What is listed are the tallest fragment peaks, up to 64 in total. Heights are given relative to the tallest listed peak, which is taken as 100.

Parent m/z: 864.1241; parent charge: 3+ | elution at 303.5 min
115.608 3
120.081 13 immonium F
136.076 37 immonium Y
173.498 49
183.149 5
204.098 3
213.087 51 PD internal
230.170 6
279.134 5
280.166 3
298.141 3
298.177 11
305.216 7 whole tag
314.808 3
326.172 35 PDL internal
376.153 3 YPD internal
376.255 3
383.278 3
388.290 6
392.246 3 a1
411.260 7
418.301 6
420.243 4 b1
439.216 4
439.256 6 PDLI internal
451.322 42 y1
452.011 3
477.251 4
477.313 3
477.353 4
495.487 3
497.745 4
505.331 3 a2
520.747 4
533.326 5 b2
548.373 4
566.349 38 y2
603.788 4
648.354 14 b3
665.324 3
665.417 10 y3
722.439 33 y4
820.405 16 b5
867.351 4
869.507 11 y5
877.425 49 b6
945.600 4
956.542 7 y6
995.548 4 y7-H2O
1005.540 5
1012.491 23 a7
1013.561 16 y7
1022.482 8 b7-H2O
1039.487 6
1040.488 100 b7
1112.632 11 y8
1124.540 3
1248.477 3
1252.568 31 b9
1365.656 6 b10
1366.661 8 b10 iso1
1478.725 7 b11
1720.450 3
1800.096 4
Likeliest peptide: (tmtpro)-DLDGN(deam)GYPDLIVGSFGVDK(tmtpro)
Reliability: 95%
Mods: a TMTpro tag on the N-terminus, deamidation on N5 and a TMTpro tag on K19
Theoretical neutral mass: 2589.3459 Da
Bonds covered: 16 of 18
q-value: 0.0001
Neutral mass: 2589.350 Da

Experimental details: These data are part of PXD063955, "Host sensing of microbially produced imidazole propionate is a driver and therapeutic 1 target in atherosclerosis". Source organism: Mus musculus. Digestion enzyme: trypsin. Recorded with HCD fragmentation (instrument: Orbitrap Fusion).